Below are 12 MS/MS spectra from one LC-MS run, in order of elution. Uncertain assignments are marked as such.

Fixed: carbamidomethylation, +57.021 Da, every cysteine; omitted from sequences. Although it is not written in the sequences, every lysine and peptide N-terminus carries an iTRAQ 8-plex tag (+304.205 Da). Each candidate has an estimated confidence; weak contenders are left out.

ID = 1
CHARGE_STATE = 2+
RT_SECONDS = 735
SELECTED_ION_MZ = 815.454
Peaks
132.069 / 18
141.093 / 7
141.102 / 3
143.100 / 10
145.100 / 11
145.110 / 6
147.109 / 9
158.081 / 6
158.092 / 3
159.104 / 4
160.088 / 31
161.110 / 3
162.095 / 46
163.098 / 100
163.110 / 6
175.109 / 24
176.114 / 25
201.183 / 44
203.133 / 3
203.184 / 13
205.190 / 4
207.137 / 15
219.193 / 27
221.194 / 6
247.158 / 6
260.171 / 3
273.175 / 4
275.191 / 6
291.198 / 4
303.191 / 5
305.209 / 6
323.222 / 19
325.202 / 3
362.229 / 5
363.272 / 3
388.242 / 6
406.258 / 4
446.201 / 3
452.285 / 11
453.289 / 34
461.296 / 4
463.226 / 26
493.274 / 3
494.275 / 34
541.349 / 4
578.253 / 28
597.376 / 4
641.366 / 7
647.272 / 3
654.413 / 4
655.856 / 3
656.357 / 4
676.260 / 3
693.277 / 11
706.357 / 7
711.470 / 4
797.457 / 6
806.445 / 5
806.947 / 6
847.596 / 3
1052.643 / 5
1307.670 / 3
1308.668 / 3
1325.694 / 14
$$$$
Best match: TVKN(deam)DNSSR
ID confidence: 80%
Competing matches: none found
Assigned peaks: 578.253 = y5 | 463.226 = y4 | 693.277 = y6 | 641.366 = b6^2+ | 305.209 = tag ion | 806.947 = p-NH3^2+ | 1052.643 = b4 | 806.445 = p-H2O^2+ | 406.258 = b1 | 158.092 = y1-NH3 | 676.260 = y6-NH3 | 446.201 = y4-NH3

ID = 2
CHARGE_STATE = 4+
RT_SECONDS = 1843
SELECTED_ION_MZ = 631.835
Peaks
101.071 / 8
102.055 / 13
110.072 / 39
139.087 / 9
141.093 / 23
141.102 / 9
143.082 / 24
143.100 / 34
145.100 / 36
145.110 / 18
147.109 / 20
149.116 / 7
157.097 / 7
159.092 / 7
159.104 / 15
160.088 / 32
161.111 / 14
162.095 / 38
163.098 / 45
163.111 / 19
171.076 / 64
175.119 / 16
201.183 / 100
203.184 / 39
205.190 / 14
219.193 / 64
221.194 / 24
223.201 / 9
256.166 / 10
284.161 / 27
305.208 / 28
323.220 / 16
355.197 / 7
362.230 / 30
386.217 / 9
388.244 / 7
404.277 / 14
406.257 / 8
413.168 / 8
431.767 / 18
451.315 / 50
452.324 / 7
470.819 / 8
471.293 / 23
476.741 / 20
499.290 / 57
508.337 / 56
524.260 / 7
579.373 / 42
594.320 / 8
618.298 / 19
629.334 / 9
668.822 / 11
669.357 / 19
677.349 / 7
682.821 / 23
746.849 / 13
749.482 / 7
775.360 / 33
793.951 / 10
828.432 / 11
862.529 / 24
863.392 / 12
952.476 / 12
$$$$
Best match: GHP(ox)GP(ox)P(ox)GP(ox)P(ox)GEQGLP(ox)GLAGK
ID confidence: 75%
Competing matches: none found
Assigned peaks: 499.290 = b2 | 508.337 = y2 | 451.315 = y1 | 579.373 = y3 | 110.072 = Imm-H | 775.360 = b13^2+ | 362.230 = b1 | 305.208 = tag ion | 284.161 = internal GLP(ox) | 862.529 = y6 | 682.821 = b11^2+ | 471.293 = a2 | 476.741 = b7^2+ | 618.298 = b10^2+ | 669.357 = b4 | 431.767 = y6^2+ | 746.849 = b12^2+ | 102.055 = Imm-E | 952.476 = b7 | 101.071 = Imm-Q | 413.168 = internal P(ox)P(ox)GE | 749.482 = y5 | 355.197 = internal P(ox)GLA | 524.260 = b8-H2O^2+

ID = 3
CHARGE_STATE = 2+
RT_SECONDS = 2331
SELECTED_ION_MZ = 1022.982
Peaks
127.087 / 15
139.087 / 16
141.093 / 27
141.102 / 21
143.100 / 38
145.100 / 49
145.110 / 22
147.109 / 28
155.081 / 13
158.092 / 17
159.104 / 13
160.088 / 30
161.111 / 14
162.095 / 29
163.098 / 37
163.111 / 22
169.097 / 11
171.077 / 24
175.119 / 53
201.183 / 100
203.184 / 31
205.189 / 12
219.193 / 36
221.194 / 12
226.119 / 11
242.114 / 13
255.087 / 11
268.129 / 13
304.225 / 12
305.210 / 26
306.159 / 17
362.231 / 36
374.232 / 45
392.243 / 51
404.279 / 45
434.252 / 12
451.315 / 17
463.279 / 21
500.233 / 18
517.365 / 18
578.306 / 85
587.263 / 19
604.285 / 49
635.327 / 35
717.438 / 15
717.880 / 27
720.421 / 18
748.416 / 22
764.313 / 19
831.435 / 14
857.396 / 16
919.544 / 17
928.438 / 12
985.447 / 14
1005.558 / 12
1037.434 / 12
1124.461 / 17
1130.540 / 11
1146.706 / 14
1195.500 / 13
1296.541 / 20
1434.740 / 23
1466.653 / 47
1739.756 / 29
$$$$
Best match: SADGLTASCLCPATCR at M+1
ID confidence: 99%
Competing matches: none found
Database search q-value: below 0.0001
Assigned peaks: 578.306 = b3 | 175.119 = y1 | 392.243 = b1 | 604.285 = y5 | 1466.653 = y13 | 635.327 = b4 | 305.210 = tag ion | 748.416 = b5 | 463.279 = b2 | 1296.541 = y11 | 764.313 = y6 | 587.263 = y5-NH3 | 720.421 = a5 | 1124.461 = y9 | 158.092 = y1-NH3 | 831.435 = b6-H2O | 1195.500 = y10 | 1037.434 = y8

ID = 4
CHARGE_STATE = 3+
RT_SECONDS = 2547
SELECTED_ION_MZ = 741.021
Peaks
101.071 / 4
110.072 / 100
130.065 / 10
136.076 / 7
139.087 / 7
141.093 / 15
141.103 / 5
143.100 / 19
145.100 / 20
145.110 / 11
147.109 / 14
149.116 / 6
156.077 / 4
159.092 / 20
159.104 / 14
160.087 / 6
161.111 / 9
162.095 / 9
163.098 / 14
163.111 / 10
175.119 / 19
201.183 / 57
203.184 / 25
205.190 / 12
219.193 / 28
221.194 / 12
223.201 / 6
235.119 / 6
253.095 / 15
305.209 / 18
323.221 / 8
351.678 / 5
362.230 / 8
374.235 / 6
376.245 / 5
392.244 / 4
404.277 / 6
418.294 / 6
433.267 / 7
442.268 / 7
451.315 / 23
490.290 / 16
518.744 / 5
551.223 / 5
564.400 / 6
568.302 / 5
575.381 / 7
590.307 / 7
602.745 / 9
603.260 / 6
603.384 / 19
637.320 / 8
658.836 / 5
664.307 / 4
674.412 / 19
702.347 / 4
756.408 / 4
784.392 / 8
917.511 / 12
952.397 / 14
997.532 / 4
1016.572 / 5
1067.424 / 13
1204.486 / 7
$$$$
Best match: GAGLAWGVHDCQLCSER at M+1
ID confidence: 99%
Competing matches: none found
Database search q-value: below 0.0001
Assigned peaks: 110.072 = Imm-H | 159.092 = Imm-W | 175.119 = y1 | 674.412 = b5 | 603.384 = b4 | 490.290 = b3 | 952.397 = y7 | 1067.424 = y8 | 917.511 = b7 | 602.745 = y9^2+ | 362.230 = b1 | 575.381 = a4 | 433.267 = b2 | 1204.486 = y9 | 551.223 = y4 | 1016.572 = b8 | 101.071 = Imm-Q | 664.307 = y5

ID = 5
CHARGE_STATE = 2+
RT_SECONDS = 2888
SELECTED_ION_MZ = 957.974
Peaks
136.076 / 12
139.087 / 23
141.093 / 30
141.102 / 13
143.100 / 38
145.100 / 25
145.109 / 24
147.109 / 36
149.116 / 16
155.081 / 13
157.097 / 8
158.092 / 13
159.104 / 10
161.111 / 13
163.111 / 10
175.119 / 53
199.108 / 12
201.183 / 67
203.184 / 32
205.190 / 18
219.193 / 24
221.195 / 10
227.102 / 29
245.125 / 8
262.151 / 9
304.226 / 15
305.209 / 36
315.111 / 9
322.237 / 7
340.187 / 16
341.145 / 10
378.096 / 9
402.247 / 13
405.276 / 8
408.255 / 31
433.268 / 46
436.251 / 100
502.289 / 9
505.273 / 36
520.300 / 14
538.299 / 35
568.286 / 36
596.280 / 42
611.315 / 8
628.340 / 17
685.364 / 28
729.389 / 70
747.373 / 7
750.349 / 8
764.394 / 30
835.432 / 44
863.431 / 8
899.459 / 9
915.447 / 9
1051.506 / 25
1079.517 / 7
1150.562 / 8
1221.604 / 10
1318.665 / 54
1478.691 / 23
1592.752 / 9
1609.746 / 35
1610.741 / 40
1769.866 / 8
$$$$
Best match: MCPGLSEAPELYSR at M+1
ID confidence: 99%
Competing matches: none found
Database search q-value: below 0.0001
Assigned peaks: 436.251 = b1 | 1318.665 = y12 | 175.119 = y1 | 835.432 = y7 | 596.280 = b2 | 568.286 = a2 | 538.299 = y4 | 408.255 = a1 | 764.394 = y6 | 1051.506 = y9 | 1478.691 = y13 | 340.187 = internal PEL | 158.092 = y1-NH3 | 136.076 = Imm-Y | 1221.604 = y11 | 262.151 = y2 | 315.111 = internal CPG | 863.431 = b5 | 245.125 = y2-NH3 | 1150.562 = b8 | 750.349 = b4 | 611.315 = y11^2+ | 1079.517 = b7 | 747.373 = y6-NH3

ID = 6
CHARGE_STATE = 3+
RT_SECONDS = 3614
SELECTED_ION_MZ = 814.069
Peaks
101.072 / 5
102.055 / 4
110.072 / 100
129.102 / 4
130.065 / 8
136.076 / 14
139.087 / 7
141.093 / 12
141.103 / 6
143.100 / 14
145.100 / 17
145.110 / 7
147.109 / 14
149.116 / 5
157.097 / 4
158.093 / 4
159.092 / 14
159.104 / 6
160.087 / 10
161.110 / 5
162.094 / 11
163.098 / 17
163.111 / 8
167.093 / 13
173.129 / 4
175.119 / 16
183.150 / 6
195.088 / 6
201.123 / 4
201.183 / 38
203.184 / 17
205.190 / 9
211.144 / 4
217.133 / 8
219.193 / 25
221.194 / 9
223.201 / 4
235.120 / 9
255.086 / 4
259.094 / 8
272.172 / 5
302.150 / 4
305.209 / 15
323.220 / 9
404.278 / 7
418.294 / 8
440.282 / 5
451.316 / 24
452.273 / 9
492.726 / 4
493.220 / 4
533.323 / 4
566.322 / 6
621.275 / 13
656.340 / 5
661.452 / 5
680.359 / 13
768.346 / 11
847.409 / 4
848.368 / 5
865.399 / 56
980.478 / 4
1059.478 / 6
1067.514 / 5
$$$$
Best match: FNNWGGSLSLGHPFGATGCR at M+1
ID confidence: 99%
Competing matches: none found
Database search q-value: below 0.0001
Assigned peaks: 110.072 = Imm-H | 865.399 = y8 | 175.119 = y1 | 305.209 = tag ion | 159.092 = Imm-W | 680.359 = b3 | 621.275 = y6 | 768.346 = y7 | 452.273 = b1 | 1059.478 = y10 | 566.322 = b2 | 848.368 = y8-NH3 | 1067.514 = b7 | 158.093 = y1-NH3 | 980.478 = b6 | 492.726 = y9-H2O^2+ | 493.220 = y4 | 302.150 = internal PFG

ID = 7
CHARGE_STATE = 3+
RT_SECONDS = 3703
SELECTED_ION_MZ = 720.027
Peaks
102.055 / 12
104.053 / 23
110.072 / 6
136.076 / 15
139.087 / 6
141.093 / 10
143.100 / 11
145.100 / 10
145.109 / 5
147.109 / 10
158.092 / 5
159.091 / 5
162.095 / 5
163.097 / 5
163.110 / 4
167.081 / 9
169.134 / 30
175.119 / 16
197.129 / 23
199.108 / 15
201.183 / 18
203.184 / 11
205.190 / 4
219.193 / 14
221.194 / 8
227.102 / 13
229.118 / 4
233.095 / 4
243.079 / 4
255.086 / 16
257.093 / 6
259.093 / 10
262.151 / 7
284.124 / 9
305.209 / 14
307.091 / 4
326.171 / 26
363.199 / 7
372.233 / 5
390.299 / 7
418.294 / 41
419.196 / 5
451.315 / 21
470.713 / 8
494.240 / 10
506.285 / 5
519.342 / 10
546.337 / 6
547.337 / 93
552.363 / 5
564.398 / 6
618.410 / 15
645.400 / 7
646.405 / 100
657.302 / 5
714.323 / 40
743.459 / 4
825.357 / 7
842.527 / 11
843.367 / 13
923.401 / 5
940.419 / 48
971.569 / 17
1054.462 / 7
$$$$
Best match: LEVPVEMNPEGYMTSR at M+2
ID confidence: 99%
Competing matches: none found
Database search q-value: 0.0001
Assigned peaks: 646.405 = b3 | 547.337 = b2 | 940.419 = y8 | 418.294 = b1 | 714.323 = y6 | 169.134 = internal VP-CO | 326.171 = internal EVP | 197.129 = internal VP | 104.053 = Imm-M | 971.569 = b6 | 175.119 = y1 | 136.076 = Imm-Y | 618.410 = a3 | 199.108 = internal PE-CO | 227.102 = internal PE | 843.367 = y7 | 102.055 = Imm-E | 842.527 = b5 | 519.342 = a2 | 494.240 = y4 | 284.124 = internal PEG | 470.713 = y8^2+ | 363.199 = y3 | 825.357 = y7-H2O | 1054.462 = y9 | 262.151 = y2 | 390.299 = a1 | 657.302 = y5 | 158.092 = y1-NH3 | 923.401 = y8-NH3 | 743.459 = b4 | 229.118 = internal EV | 233.095 = internal MT

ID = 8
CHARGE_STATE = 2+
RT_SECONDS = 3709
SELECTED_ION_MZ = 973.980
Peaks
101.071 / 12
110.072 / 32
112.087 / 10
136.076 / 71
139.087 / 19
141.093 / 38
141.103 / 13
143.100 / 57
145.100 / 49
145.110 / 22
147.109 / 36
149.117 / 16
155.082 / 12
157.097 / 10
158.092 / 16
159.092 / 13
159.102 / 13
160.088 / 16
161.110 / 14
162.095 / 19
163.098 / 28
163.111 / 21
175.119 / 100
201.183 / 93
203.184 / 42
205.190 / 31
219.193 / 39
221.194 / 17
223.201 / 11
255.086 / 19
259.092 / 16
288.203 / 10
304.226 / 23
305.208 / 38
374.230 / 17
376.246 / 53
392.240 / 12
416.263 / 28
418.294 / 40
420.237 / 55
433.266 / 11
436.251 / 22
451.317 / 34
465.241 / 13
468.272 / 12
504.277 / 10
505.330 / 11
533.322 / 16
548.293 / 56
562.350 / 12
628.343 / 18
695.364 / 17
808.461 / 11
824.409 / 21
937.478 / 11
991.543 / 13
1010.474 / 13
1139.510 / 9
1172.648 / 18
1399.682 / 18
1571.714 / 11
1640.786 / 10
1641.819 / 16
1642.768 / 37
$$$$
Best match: AGDFLEAN(deam)YMNLQR
ID confidence: 85%
Competing matches: AGDFLEANYMN(deam)LQR - 10%
Localization is not certain.
Assigned peaks, taking the likeliest candidate: 175.119 = y1 | 136.076 = Imm-Y | 548.293 = b3 | 376.246 = b1 | 416.263 = y3 | 824.409 = y6 | 1399.682 = y11 | 695.364 = b4 | 158.092 = y1-NH3 | 1010.474 = y8 | 101.071 = Imm-Q | 937.478 = b6 | 433.266 = b2 | 808.461 = b5 | 1571.714 = y13 | 112.087 = Imm-R-NH3 | 1139.510 = y9

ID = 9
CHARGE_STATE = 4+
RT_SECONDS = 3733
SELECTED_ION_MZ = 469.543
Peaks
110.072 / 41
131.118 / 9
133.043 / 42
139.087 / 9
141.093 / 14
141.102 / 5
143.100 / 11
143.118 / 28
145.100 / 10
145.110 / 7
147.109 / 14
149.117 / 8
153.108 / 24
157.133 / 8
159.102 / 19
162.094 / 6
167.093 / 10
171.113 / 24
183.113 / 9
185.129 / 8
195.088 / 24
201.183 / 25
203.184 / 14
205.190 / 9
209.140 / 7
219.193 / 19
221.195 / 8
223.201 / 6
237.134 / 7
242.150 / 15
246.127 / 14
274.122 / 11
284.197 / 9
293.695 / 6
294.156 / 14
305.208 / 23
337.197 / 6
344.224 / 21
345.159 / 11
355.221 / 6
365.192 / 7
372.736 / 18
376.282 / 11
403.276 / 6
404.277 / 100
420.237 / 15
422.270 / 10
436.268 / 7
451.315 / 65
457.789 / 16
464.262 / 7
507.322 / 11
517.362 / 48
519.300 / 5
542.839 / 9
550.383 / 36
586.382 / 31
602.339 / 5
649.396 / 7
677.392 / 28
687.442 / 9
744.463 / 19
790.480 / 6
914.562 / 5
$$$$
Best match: VLCLAVAVGHVK at M+1
ID confidence: 99%
Competing matches: none found
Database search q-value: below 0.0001
Assigned peaks: 404.277 = b1 | 451.315 = y1 | 517.362 = b2 | 133.043 = Imm-C(cam) | 110.072 = Imm-H | 550.383 = y2 | 677.392 = b3 | 143.118 = internal AV-CO | 195.088 = internal GH | 171.113 = internal AV | 305.208 = tag ion | 344.224 = y3^2+ | 744.463 = y4 | 372.736 = y4^2+ | 457.789 = y6^2+ | 242.150 = internal AVA | 246.127 = internal LC-CO | 294.156 = internal VGH | 376.282 = a1 | 345.159 = internal CLA | 274.122 = internal LC | 507.322 = y7^2+ | 167.093 = internal GH-CO | 422.270 = y5^2+ | 542.839 = y8^2+ | 284.197 = internal LAV | 687.442 = y3 | 157.133 = internal LA-CO | 185.129 = internal LA | 649.396 = a3 | 365.192 = internal AVGH | 237.134 = internal HV | 209.140 = internal HV-CO | 790.480 = b4 | 914.562 = y6

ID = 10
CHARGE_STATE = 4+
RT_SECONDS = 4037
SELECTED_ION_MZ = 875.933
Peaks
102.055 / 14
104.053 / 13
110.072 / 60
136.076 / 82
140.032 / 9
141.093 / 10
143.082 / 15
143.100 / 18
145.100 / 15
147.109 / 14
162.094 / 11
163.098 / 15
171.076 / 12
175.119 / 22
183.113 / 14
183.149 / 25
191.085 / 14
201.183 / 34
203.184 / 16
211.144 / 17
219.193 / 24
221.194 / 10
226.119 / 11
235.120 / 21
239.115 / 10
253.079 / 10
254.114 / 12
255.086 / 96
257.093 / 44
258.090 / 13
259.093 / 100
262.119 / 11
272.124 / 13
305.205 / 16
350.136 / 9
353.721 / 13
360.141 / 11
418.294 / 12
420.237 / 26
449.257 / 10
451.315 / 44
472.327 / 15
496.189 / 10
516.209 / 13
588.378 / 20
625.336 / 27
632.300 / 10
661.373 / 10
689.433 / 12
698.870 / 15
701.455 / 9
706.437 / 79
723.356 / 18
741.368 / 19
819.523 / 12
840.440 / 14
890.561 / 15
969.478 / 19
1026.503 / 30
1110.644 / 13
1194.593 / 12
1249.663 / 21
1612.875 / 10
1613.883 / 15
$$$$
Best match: DFSSVEGVSMEP(ox)GTFNVFPCYQLHK at M+1
ID confidence: 80%
Competing matches: DFSSVEGVSM(ox)EPGTFNVFPCYQLHK at M+1 - 10%
Localization is not certain.
Assigned peaks, taking the likeliest candidate: 136.076 = Imm-Y | 110.072 = Imm-H | 451.315 = y1 | 1026.503 = b7 | 625.336 = y7^2+ | 420.237 = b1 | 1249.663 = y7 | 588.378 = y2 | 741.368 = b4 | 969.478 = b6 | 723.356 = b4-H2O | 698.870 = y8^2+ | 102.055 = Imm-E | 840.440 = b5 | 104.053 = Imm-M | 272.124 = internal P(ox)GT | 254.114 = internal P(ox)GT-H2O | 1194.593 = b9-H2O | 632.300 = internal P(ox)GTFNV | 701.455 = y3

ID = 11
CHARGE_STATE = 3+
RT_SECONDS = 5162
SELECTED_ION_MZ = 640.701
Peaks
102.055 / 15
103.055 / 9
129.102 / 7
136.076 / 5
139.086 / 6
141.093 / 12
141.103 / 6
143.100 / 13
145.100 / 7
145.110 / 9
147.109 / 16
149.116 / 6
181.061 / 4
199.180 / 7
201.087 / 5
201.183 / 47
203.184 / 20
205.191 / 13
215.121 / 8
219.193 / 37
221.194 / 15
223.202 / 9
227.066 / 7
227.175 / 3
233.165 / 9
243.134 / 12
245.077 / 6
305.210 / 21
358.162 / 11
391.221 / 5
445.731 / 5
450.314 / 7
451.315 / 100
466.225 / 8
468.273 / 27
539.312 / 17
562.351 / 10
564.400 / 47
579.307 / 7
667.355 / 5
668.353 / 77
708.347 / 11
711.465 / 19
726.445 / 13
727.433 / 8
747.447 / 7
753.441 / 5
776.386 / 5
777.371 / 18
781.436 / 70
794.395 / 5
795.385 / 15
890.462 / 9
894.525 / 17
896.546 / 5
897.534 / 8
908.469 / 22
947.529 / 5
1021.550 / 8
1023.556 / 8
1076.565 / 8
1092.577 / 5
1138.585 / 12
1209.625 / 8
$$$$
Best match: YAELLEDAFLK
ID confidence: 99%
Competing matches: none found
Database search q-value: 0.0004
Assigned peaks: 451.315 = y1 | 668.353 = b3 | 781.436 = b4 | 564.400 = y2 | 468.273 = b1 | 305.210 = tag ion | 711.465 = y3 | 894.525 = b5 | 539.312 = b2 | 102.055 = Imm-E | 1138.585 = b7 | 243.134 = internal EL | 358.162 = internal LED | 1209.625 = b8 | 897.534 = y5 | 1023.556 = b6 | 199.180 = internal LL-CO | 227.066 = internal ED-H2O | 245.077 = internal ED | 201.087 = internal AE | 753.441 = a4 | 136.076 = Imm-Y | 227.175 = internal LL

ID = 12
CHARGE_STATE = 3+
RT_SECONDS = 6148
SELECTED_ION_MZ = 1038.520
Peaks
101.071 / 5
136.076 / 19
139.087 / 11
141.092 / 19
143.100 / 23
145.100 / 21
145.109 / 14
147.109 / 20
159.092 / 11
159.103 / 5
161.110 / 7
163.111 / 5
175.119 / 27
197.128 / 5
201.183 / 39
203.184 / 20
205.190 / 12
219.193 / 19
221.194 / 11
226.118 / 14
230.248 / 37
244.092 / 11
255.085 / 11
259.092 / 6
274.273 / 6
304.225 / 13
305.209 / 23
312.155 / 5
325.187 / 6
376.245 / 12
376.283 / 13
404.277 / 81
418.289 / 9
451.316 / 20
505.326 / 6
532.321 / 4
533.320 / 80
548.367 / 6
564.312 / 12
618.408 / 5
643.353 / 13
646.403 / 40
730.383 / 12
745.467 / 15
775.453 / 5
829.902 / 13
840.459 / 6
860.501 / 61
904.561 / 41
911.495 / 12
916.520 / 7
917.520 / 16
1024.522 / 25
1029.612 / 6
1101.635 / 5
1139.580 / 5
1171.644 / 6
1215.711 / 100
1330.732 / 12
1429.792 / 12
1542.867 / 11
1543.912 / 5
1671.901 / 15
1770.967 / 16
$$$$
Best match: VEQ(deam)IAAIAQELNELDYYDSPSVNAR
ID confidence: 65%
Competing matches: none found
Assigned peaks: 404.277 = b1 | 533.320 = b2 | 175.119 = y1 | 305.209 = tag ion | 136.076 = Imm-Y | 917.520 = b6 | 643.353 = y6 | 376.283 = a1 | 730.383 = y7 | 505.326 = a2 | 1101.635 = b8 | 775.453 = b4 | 101.071 = Imm-Q

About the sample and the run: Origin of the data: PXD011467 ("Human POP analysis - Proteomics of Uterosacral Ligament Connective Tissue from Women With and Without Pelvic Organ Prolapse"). Species of origin: Homo sapiens. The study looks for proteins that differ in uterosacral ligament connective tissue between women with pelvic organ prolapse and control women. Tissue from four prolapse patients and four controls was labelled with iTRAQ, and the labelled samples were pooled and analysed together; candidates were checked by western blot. The sample: material: uterosacral ligament connective tissue. The digestion used trypsin. Acquisition was done on Q Exactive.